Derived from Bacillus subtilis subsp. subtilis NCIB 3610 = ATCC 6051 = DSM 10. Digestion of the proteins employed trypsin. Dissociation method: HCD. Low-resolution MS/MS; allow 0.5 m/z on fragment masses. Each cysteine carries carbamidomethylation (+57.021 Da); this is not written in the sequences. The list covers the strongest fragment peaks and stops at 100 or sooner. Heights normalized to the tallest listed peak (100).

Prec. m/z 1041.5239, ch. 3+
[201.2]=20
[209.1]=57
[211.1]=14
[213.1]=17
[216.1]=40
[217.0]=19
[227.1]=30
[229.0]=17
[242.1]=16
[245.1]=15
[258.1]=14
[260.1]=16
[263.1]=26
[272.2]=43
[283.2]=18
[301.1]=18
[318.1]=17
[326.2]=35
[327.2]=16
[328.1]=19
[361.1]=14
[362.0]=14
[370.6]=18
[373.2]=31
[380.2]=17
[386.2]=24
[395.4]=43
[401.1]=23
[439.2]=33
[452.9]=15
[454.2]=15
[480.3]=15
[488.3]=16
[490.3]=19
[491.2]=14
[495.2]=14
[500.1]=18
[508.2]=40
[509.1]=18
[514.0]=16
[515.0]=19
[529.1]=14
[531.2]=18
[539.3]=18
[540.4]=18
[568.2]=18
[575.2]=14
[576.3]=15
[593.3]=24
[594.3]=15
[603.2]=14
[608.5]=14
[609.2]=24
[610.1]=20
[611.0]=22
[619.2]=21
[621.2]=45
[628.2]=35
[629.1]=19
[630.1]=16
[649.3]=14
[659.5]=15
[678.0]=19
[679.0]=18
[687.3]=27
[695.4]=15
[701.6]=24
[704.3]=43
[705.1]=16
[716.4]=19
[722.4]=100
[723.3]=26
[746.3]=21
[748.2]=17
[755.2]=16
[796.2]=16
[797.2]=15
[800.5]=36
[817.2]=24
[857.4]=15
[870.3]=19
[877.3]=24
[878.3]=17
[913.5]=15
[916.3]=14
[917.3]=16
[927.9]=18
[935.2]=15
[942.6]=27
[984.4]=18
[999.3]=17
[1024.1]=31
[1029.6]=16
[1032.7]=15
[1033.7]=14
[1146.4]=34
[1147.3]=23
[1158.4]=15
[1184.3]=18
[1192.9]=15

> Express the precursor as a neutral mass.
Subtract 1.00728 from the m/z and multiply the result by 3: 3121.550 Da.

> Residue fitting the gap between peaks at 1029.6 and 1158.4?
Measured gap 128.8 versus residue mass 129.0: a match to glutamate (E).

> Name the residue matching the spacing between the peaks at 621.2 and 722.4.
The two peaks differ by 101.2; this matches threonine (T), residue mass 101.0.

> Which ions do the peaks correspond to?
* 260.1 = y2
* 361.1 = y3
* 609.2 = y5
* 746.3 = y6
* 817.2 = y7
* 1029.6 = y9
* 1158.4 = y10
* 628.2 = y11^2
* 209.1 = b2
* 621.2 = b6
* 722.4 = b7
* 242.1 = y2-H2O
* 603.2 = b6-H2O
* 704.3 = b7-H2O
* 490.3 = y4-H2O or b5-H2O
* 508.2 = y4 or b5
* 916.3 = b9 or y8
* 705.1 = b7-H2O M+1
* 723.3 = b7 M+1

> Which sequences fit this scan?
HAGELLTPPGKDEMDEFPELVAHTFTIK
Match confidence: 98%
Alternatives: none in contention